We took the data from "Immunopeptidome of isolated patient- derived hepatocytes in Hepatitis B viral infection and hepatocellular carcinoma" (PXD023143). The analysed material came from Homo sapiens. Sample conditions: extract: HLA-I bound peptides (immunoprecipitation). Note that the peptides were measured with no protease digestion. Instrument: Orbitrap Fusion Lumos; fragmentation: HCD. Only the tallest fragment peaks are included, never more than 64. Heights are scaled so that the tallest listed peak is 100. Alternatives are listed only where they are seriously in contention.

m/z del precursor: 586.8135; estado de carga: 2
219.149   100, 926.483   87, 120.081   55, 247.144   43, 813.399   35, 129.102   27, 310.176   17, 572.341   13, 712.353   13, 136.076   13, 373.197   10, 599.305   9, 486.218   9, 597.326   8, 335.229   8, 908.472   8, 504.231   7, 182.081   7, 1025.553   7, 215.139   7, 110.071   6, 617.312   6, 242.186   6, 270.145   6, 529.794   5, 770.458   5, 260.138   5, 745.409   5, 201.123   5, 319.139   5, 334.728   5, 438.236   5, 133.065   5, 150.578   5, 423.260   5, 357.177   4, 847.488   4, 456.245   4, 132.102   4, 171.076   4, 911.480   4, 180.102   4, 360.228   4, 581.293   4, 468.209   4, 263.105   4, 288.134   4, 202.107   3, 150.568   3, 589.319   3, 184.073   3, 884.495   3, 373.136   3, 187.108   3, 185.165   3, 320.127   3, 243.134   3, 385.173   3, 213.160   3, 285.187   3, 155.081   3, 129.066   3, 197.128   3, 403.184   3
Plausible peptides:
1) FVLTDSSLKY (0.99)
Calculated mass: 1171.6125 Da | Mass error: -0.0 ppm | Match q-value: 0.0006 | Species: Homo sapiens | Measured neutral mass: 1171.612 Da | Order taken from the database: none
Fragment ions:
219.149   100 a2, 926.483   87 y8, 120.081   55 imm F, 247.144   43 b2, 813.399   35 y7, 129.102   27 unknown, 310.176   17 y2, 572.341   13 unknown, 712.353   13 y6, 136.076   13 imm Y, 373.197   10 unknown, 599.305   9 unknown, 486.218   9 unknown, 597.326   8 y5, 335.229   8 unknown, 908.472   8 y8-H2O, 504.231   7 unknown, 182.081   7 y1, 1025.553   7 y9, 215.139   7 int(LT), 110.071   6 unknown, 617.312   6 unknown, 242.186   6 int(LK), 270.145   6 unknown, 529.794   5 unknown, 770.458   5 unknown, 260.138   5 unknown, 745.409   5 unknown, 201.123   5 int(SL), 319.139   5 unknown, 334.728   5 unknown, 438.236   5 unknown, 133.065   5 unknown, 150.578   5 unknown, 423.260   5 y3, 357.177   4 unknown, 847.488   4 unknown, 456.245   4 unknown, 132.102   4 unknown, 171.076   4 unknown, 911.480   4 unknown, 180.102   4 unknown, 360.228   4 b3, 581.293   4 unknown, 468.209   4 unknown, 263.105   4 unknown, 288.134   4 unknown, 202.107   3 unknown, 150.568   3 unknown, 589.319   3 unknown, 184.073   3 unknown, 884.495   3 unknown, 373.136   3 unknown, 187.108   3 unknown, 185.165   3 int(VL-CO), 320.127   3 unknown, 243.134   3 unknown, 385.173   3 unknown, 213.160   3 int(VL), 285.187   3 unknown, 155.081   3 unknown, 129.066   3 unknown, 197.128   3 int(LT-H2O), 403.184   3 int(DSSL)